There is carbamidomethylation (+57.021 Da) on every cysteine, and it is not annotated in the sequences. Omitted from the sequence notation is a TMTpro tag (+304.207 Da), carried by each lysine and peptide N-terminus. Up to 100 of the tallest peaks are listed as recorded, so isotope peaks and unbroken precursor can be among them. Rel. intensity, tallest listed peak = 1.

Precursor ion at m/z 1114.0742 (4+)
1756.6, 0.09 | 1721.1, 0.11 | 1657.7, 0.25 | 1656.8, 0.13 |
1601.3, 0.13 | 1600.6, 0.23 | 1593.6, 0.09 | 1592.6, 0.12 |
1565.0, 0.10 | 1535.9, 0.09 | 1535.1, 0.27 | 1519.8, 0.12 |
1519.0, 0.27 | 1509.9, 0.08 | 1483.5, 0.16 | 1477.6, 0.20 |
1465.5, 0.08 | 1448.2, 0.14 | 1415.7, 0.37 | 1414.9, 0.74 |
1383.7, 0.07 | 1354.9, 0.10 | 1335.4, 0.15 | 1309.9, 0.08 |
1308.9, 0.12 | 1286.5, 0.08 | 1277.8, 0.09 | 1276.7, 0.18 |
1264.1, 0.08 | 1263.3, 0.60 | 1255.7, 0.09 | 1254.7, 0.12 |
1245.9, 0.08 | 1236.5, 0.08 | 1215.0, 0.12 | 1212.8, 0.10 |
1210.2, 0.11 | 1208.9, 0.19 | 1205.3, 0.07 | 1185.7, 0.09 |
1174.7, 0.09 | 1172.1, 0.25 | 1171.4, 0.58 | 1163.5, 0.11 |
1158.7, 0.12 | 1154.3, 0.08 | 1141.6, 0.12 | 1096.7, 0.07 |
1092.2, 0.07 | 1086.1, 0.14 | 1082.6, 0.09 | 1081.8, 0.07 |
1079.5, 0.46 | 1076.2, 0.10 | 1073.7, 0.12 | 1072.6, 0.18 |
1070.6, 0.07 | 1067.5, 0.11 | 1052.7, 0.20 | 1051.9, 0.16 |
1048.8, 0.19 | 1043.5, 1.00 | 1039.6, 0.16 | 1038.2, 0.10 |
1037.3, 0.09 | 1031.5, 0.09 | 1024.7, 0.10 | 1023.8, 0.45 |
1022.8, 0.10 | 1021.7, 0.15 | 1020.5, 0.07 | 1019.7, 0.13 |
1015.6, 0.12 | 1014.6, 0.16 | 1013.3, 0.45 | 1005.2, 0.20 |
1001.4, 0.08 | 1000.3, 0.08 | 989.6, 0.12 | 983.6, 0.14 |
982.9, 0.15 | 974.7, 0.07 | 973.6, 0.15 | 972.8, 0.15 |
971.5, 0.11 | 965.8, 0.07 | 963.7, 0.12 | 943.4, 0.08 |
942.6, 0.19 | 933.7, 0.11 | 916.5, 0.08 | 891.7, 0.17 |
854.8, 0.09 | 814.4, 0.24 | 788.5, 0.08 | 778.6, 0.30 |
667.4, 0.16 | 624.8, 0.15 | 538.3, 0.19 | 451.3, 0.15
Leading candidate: KSPLTICFPEYTGPN[Deamidated]TYEDAAAYIQAQFESK [0.75]
Observed mass: 4452.268 Da
Fragment ions:
451.3  y(1)
538.3  y(2)
667.4  y(3)
778.6  b(8) 2+
814.4  y(4)
891.7  b(10) 2+
942.6  y(5)
943.4  y(5) 13C
1013.3  y(6)
1019.7  y(15) 2+
1023.8  b(12) 2+
1141.6  y(7)
1208.9  b(16) 2+
1254.7  y(8)
1255.7  y(8) 13C
1354.9  b(18) 2+
1483.5  b(21) 2+
1509.9  b(22)-H2O 2+
1519.0  b(22) 2+
1600.6  b(23) 2+
1656.8  b(24) 2+
1721.1  b(25) 2+
1756.6  b(26) 2+

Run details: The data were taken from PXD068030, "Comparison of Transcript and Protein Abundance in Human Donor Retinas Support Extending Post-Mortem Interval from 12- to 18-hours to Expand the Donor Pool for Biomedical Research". Organism(s): Homo sapiens. Sample conditions: material: retina (macular punch inferior to fovea); mixed in multiplex: post-mortem interval 12 h and 18 h, 7 donors; fraction: high pH fraction 32% acetonitrile. Peptides were produced with trypsin as the protease. Fragmentation by CID; spectra measured on Orbitrap Eclipse. Fragment masses are of low resolution, good to about 0.5 m/z.